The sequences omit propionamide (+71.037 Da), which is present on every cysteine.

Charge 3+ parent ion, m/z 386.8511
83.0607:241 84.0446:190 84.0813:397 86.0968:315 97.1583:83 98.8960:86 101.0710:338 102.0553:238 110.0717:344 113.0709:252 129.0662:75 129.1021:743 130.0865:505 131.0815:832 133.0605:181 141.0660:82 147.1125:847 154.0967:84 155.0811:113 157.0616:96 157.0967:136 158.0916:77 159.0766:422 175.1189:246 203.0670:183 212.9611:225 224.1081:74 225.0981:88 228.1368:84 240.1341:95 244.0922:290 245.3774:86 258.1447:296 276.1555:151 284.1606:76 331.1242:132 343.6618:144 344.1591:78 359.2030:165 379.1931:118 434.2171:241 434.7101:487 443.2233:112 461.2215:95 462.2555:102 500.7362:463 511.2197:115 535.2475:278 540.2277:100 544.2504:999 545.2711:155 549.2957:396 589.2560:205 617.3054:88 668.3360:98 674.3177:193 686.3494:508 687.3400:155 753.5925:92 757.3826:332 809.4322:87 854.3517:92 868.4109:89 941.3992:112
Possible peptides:
  ASDQAHSSVEK, 99%
PTMs: none
Monoisotopic mass: 1157.5313 Da
Precursor error: +0.2 ppm
Backbone bonds with an ion: 9 of 10
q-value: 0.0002
Residues the ladder does not order: S8-V9
Assignments:
* 84.0446 = E-H2O immonium
* 84.0813 = K-NH3 immonium
* 101.0710 = Q immonium
* 102.0553 = E immonium
* 110.0717 = H immonium
* 129.1021 = y1-H2O
* 130.0865 = y1-NH3
* 131.0815 = a2
* 141.0660 = b2-H2O
* 147.1125 = y1
* 159.0766 = b2
* 203.0670 = SD internal
* 225.0981 = HS internal
* 244.0922 = DQ internal
* 258.1447 = y2-H2O
* 276.1555 = y2
* 331.1242 = SDQ internal
* 379.1931 = y7^2
* 434.2171 = y8-H2O^2
* 434.7101 = y8-NH3^2
* 443.2233 = y8^2
* 462.2555 = y4
* 500.7362 = y9^2
* 535.2475 = y10-H2O^2
* 544.2504 = y10^2
* 549.2957 = y5
* 668.3360 = y6-H2O
* 686.3494 = y6
* 757.3826 = y7
* 868.4109 = y8-NH3

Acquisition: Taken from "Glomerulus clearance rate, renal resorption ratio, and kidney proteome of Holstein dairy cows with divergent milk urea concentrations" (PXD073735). Biological source: Bos taurus. Sample details: strain: German Holstein; material: kidney cortex and medulla; medium: total mixed ration, 15% crude protein. The digestion used trypsin. The mass spectrometer was Q Exactive HF.